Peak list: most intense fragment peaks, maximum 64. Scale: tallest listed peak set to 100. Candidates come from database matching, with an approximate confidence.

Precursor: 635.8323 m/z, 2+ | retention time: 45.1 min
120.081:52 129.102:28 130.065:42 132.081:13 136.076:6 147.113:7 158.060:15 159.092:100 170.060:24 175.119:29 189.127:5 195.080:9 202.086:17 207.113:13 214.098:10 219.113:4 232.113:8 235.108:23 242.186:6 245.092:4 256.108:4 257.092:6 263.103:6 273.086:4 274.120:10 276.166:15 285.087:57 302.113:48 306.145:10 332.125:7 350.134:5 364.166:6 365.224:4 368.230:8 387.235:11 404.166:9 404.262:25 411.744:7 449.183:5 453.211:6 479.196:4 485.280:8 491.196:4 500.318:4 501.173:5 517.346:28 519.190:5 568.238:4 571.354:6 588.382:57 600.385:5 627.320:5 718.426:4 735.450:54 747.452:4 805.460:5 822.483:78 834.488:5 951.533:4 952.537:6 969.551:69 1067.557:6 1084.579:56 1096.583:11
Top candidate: WDFSFAIKTR
Chance of being right: 99%
Modifications: none
Monoisotopic mass: 1269.6506 Da
Fragment ions:
120.081	immonium F
159.092	immonium W
175.119	y1
207.113	internal FS-CO
219.113	internal FA
235.108	internal FS
242.186	internal IK
263.103	internal DF
274.120	a2
276.166	y2
302.113	b2
306.145	internal SFA
332.125	internal DFS-H2O
350.134	internal DFS
368.230	y6++
387.235	y3-NH3
404.262	y3
411.744	y7++
449.183	b3
453.211	internal FSFA
485.280	y8++
500.318	y4-NH3
517.346	y4
571.354	y5-NH3
588.382	y5
627.320	parent-NH3++
718.426	y6-NH3
735.450	y6
805.460	y7-NH3
822.483	y7
951.533	y8-H2O
969.551	y8
1067.557	y9-NH3
1084.579	y9

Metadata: Sample conditions: run type: standard. Fragmentation method: HCD. Origin: chemical peptide synthesis.